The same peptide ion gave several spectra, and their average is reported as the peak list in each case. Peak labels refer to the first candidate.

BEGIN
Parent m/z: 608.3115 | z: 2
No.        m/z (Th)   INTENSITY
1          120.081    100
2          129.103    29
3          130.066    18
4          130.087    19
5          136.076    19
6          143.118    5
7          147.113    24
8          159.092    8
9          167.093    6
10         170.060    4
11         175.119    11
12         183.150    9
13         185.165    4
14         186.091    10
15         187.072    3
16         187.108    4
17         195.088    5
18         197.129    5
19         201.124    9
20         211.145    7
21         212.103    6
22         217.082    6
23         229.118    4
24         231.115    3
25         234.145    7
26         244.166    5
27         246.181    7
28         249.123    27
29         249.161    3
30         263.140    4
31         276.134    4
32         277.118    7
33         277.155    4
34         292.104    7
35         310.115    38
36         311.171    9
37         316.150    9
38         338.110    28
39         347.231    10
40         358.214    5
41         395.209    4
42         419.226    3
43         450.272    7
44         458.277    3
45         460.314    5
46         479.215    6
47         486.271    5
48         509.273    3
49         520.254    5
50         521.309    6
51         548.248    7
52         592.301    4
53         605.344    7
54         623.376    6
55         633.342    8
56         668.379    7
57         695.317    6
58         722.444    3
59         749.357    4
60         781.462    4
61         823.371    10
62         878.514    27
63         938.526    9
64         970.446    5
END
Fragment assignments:
147.113 → y1
246.181 → y2
450.272 → y4
521.309 → y5
668.379 → y6
781.462 → y7
878.514 → y8
338.110 → b3
548.248 → b5
695.317 → b6
823.371 → b8
970.446 → b9
129.103 → y1-H2O
130.087 → y1-NH3
310.115 → a3
520.254 → a5
167.093 → internal GH-CO
183.150 → internal PL-CO
195.088 → internal GH
211.145 → internal PL
276.134 → internal FAG
358.214 → internal PLF
486.271 → internal PLFAG
633.342 → internal PLFAGF
120.081 → immonium F
Matches:
1. [Formyl]-DGHPLFAGFVK [99%]
PTMs: formylation on the N-terminus
Formula: C58H82N14O15
Calculated mass: 1214.6084 Da
Intensity explained: 58%
Bonds covered: 8 of 10
From protein: CTP synthase (pyrG, P0A7E5)
Residues: 524-534
Protein's organism: Escherichia coli

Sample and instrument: In terms of species, the sample is from Escherichia coli. The spectra were recorded with HCD fragmentation.